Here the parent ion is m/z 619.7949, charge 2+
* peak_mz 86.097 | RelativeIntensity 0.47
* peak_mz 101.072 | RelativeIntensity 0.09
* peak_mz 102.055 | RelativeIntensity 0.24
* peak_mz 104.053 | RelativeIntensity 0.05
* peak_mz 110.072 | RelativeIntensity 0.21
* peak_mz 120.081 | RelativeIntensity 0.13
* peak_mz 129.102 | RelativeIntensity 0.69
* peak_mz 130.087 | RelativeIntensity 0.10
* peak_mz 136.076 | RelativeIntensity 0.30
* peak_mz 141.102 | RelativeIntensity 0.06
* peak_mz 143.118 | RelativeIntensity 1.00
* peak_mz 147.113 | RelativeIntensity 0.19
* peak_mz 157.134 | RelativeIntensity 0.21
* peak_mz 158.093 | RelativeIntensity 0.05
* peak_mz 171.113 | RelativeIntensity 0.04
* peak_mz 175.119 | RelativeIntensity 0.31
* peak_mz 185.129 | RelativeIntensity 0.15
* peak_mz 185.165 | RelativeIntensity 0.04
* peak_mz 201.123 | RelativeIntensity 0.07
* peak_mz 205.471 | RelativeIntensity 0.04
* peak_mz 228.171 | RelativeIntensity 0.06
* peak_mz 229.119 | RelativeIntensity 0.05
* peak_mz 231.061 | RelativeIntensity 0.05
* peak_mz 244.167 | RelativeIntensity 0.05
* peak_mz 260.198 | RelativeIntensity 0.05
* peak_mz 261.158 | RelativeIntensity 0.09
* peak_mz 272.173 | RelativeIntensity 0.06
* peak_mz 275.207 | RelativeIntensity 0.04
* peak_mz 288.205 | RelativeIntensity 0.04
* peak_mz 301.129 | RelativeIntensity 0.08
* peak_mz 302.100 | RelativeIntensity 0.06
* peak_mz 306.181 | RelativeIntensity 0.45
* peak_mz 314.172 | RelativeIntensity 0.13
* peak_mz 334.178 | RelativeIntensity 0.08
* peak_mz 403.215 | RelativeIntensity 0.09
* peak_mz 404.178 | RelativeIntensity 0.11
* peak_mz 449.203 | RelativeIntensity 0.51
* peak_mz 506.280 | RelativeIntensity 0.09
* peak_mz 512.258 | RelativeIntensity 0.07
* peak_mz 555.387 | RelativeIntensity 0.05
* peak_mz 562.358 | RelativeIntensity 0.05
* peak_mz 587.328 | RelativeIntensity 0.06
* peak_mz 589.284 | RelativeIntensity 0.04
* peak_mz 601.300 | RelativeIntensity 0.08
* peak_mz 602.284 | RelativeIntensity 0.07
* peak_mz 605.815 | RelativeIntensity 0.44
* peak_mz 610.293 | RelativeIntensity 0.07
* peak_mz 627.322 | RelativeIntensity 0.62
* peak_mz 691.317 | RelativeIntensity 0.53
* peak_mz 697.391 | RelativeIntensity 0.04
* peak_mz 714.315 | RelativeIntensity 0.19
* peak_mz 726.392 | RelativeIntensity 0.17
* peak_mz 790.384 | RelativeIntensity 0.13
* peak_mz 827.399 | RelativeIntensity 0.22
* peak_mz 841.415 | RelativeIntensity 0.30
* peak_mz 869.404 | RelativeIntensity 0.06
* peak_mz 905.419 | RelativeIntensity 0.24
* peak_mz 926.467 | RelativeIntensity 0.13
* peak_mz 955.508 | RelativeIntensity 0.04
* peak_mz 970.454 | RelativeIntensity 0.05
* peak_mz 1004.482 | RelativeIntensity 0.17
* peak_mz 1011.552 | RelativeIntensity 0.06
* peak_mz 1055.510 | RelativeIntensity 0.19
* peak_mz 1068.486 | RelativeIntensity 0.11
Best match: (+57.02)-LYDVPANSM(+15.99)R (highly likely)
Modified residues: carbamidomethylation on the N-terminus and oxidation on M9; Elemental formula: C52H83N15O18S; Calculated mass: 1237.5761 Da; Precursor mass error: -0.7 ppm; Matched intensity: 52%; Cleavages seen: 5 of 9; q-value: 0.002; Source protein: Mitotic checkpoint protein BUB3 (BUB3, O43684); Protein positions: 41-50
Fragment assignments:
* peak_mz 86.097 | RelativeIntensity 0.47 | label Imm-L/I
* peak_mz 101.072 | RelativeIntensity 0.09 | label ?
* peak_mz 102.055 | RelativeIntensity 0.24 | label ?
* peak_mz 104.053 | RelativeIntensity 0.05 | label Imm-M
* peak_mz 110.072 | RelativeIntensity 0.21 | label ?
* peak_mz 120.081 | RelativeIntensity 0.13 | label ?
* peak_mz 129.102 | RelativeIntensity 0.69 | label ?
* peak_mz 130.087 | RelativeIntensity 0.10 | label ?
* peak_mz 136.076 | RelativeIntensity 0.30 | label Imm-Y
* peak_mz 141.102 | RelativeIntensity 0.06 | label ?
* peak_mz 143.118 | RelativeIntensity 1.00 | label a1
* peak_mz 147.113 | RelativeIntensity 0.19 | label ?
* peak_mz 157.134 | RelativeIntensity 0.21 | label ?
* peak_mz 158.093 | RelativeIntensity 0.05 | label y1-NH3
* peak_mz 171.113 | RelativeIntensity 0.04 | label b1
* peak_mz 175.119 | RelativeIntensity 0.31 | label y1
* peak_mz 185.129 | RelativeIntensity 0.15 | label ?
* peak_mz 185.165 | RelativeIntensity 0.04 | label ?
* peak_mz 201.123 | RelativeIntensity 0.07 | label ?
* peak_mz 205.471 | RelativeIntensity 0.04 | label ?
* peak_mz 228.171 | RelativeIntensity 0.06 | label ?
* peak_mz 229.119 | RelativeIntensity 0.05 | label ?
* peak_mz 231.061 | RelativeIntensity 0.05 | label ?
* peak_mz 244.167 | RelativeIntensity 0.05 | label ?
* peak_mz 260.198 | RelativeIntensity 0.05 | label ?
* peak_mz 261.158 | RelativeIntensity 0.09 | label ?
* peak_mz 272.173 | RelativeIntensity 0.06 | label ?
* peak_mz 275.207 | RelativeIntensity 0.04 | label ?
* peak_mz 288.205 | RelativeIntensity 0.04 | label ?
* peak_mz 301.129 | RelativeIntensity 0.08 | label ?
* peak_mz 302.100 | RelativeIntensity 0.06 | label ?
* peak_mz 306.181 | RelativeIntensity 0.45 | label a2
* peak_mz 314.172 | RelativeIntensity 0.13 | label ?
* peak_mz 334.178 | RelativeIntensity 0.08 | label b2
* peak_mz 403.215 | RelativeIntensity 0.09 | label ?
* peak_mz 404.178 | RelativeIntensity 0.11 | label ?
* peak_mz 449.203 | RelativeIntensity 0.51 | label b3
* peak_mz 506.280 | RelativeIntensity 0.09 | label ?
* peak_mz 512.258 | RelativeIntensity 0.07 | label ?
* peak_mz 555.387 | RelativeIntensity 0.05 | label ?
* peak_mz 562.358 | RelativeIntensity 0.05 | label ?
* peak_mz 587.328 | RelativeIntensity 0.06 | label ?
* peak_mz 589.284 | RelativeIntensity 0.04 | label ?
* peak_mz 601.300 | RelativeIntensity 0.08 | label ?
* peak_mz 602.284 | RelativeIntensity 0.07 | label ?
* peak_mz 605.815 | RelativeIntensity 0.44 | label ?
* peak_mz 610.293 | RelativeIntensity 0.07 | label ?
* peak_mz 627.322 | RelativeIntensity 0.62 | label b5-H2O
* peak_mz 691.317 | RelativeIntensity 0.53 | label y6
* peak_mz 697.391 | RelativeIntensity 0.04 | label ?
* peak_mz 714.315 | RelativeIntensity 0.19 | label ?
* peak_mz 726.392 | RelativeIntensity 0.17 | label y7-CH4SO
* peak_mz 790.384 | RelativeIntensity 0.13 | label y7
* peak_mz 827.399 | RelativeIntensity 0.22 | label ?
* peak_mz 841.415 | RelativeIntensity 0.30 | label y8-CH4SO
* peak_mz 869.404 | RelativeIntensity 0.06 | label ?
* peak_mz 905.419 | RelativeIntensity 0.24 | label y8
* peak_mz 926.467 | RelativeIntensity 0.13 | label ?
* peak_mz 955.508 | RelativeIntensity 0.04 | label ?
* peak_mz 970.454 | RelativeIntensity 0.05 | label ?
* peak_mz 1004.482 | RelativeIntensity 0.17 | label y9-CH4SO
* peak_mz 1011.552 | RelativeIntensity 0.06 | label ?
* peak_mz 1055.510 | RelativeIntensity 0.19 | label ?
* peak_mz 1068.486 | RelativeIntensity 0.11 | label y9

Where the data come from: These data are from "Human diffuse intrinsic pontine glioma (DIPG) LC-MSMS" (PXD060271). Origin (species): Homo sapiens. The sample: material: cells; extract: anti-Flag immunoprecipitation. Enzyme: trypsin. How were the spectra acquired? On Q Exactive HF, using HCD.